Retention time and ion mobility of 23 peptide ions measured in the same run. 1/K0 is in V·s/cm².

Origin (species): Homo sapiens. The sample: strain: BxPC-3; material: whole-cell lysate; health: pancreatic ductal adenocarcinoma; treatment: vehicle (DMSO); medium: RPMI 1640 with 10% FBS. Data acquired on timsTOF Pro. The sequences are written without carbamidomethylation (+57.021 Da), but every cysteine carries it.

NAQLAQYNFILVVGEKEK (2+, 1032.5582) RT 42.2 min; 1/K0 = 1.271
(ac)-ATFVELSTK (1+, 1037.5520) RT 42.3 min; 1/K0 = 1.204
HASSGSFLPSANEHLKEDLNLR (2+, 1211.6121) RT 31.3 min; 1/K0 = 1.249
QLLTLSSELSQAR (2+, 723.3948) RT 37.4 min; 1/K0 = 1.016
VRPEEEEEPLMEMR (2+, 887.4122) RT 29.0 min; 1/K0 = 1.080
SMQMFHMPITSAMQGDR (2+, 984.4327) RT 39.1 min; 1/K0 = 1.158
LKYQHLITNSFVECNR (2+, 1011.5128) RT 28.9 min; 1/K0 = 1.189
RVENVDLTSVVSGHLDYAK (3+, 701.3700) RT 35.7 min; 1/K0 = 0.988
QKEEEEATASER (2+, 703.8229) RT 7.9 min; 1/K0 = 0.943
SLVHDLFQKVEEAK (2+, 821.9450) RT 39.1 min; 1/K0 = 1.129
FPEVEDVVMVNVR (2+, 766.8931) RT 44.8 min; 1/K0 = 1.027
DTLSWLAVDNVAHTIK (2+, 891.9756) RT 45.2 min; 1/K0 = 1.219
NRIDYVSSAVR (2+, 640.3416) RT 21.3 min; 1/K0 = 0.945
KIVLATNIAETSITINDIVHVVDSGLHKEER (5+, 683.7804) RT 52.1 min; 1/K0 = 0.932
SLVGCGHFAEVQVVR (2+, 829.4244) RT 31.1 min; 1/K0 = 1.092
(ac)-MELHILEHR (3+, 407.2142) RT 34.3 min; 1/K0 = 0.720
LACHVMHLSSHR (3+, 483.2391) RT 13.6 min; 1/K0 = 0.764
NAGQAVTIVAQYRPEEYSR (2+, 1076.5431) RT 31.6 min; 1/K0 = 1.248
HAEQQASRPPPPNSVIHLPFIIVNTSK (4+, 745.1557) RT 39.7 min; 1/K0 = 1.013
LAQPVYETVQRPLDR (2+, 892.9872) RT 28.8 min; 1/K0 = 1.160
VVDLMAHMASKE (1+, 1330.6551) RT 27.8 min; 1/K0 = 1.258
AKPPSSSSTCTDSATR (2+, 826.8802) RT 11.3 min; 1/K0 = 1.045
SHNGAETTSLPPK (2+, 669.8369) RT 11.7 min; 1/K0 = 0.980